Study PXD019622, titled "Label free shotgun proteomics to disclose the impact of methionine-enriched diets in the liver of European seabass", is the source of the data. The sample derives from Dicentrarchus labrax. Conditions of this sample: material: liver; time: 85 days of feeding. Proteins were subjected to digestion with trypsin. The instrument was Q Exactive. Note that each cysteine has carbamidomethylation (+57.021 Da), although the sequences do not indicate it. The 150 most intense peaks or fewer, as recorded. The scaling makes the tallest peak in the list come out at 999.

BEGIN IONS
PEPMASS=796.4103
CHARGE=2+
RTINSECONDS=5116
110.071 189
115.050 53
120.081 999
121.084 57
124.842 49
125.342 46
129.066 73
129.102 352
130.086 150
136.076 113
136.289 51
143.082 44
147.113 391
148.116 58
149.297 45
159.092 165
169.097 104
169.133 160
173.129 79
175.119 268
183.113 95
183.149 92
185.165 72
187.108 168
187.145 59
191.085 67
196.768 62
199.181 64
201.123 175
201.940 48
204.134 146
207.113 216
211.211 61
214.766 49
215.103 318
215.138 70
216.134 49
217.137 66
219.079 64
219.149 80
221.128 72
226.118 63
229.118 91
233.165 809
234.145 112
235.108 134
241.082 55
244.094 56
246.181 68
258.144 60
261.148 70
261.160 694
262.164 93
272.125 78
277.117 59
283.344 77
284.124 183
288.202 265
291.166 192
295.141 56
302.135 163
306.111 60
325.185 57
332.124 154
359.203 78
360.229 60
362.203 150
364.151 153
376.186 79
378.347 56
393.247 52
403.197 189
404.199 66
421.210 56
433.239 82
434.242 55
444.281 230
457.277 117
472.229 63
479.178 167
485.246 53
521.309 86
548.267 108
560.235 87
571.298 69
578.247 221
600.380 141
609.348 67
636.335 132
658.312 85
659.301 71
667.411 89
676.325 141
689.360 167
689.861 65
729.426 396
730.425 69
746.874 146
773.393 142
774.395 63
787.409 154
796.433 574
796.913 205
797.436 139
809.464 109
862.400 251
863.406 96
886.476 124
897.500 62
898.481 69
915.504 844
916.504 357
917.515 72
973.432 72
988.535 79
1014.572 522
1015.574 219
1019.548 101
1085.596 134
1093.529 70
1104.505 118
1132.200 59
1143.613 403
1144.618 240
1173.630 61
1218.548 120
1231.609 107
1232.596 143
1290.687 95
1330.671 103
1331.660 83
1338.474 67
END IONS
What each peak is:
mz,ion
120.081,imm. F
121.084,imm. F isotope
129.102,y1-18
130.086,y1-17
147.113,y1
148.116,y1 isotope
159.092,imm. W
187.108,a2
215.103,b2
216.134,y2-18
234.145,y2
284.124,b3-18
302.135,b3
364.151,internal SFE
376.186,internal FEV
444.281,y4
472.229,internal WER
479.178,internal DSFE
560.235,b5-18
571.298,internal VWER
578.247,b5
600.380,y5
659.301,b6-18
689.360,y11^2+
689.861,y11^2+ isotope
729.426,y6
730.425,y6 isotope
746.874,y12^2+
787.409,precursor-18^2+
897.500,y7-18
898.481,y7-17
915.504,y7
916.504,y7 isotope
917.515,y7 2nd isotope
1014.572,y8
1015.574,y8 isotope
1143.613,y9
1144.618,y9 isotope
1290.687,y10
Putative IDs: {"VDSFEVWERPLSK": "very strong, 99%"}
Modifications: none
Calculated monoisotopic mass: 1590.8042 Da
Share of listed intensity explained: 44%
Backbone bonds with an ion: 11 of 12
Source protein: Alpha-galactosidase (gla, A0A8P4GLD5)
Location: 322-334
Species: Dicentrarchus labrax
Measured neutral mass: 1590.806 Da
Order not shown by the fragments: P10-L11